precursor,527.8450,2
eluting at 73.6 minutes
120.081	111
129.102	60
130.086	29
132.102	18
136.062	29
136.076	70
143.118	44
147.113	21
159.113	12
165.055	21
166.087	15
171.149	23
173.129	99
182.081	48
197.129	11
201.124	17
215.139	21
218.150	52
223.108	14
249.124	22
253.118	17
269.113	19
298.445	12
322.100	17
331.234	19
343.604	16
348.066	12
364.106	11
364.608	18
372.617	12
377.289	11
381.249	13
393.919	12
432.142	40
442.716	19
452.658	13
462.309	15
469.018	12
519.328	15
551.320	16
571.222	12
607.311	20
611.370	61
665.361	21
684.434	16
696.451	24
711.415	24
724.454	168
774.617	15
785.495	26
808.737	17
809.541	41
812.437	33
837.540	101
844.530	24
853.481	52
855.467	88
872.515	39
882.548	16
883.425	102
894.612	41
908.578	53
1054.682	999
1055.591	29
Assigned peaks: 129.10 is y1-H2O, 130.09 is y1-NH3, 147.11 is y1, 201.12 is y2-NH3, 218.15 is y2, 331.23 is y3, 519.33 is precursor-NH3++, 611.37 is b5, 724.45 is b6, 809.54 is a7, 837.54 is b7, 908.58 is b8, 1054.68 is precursor
Sequence: PLRMLLIAK
Confidence in the match: 0.99
Modifications: none
Matched intensity: 53%
Cleavages seen: 4 of 8
Species: Homo sapiens
Stretches of unproven order: P1-L5

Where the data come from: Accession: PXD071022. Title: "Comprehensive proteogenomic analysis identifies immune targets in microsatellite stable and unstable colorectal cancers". This one is from Homo sapiens. Prep note: protease digestion skipped. Spectra from Orbitrap Ascend.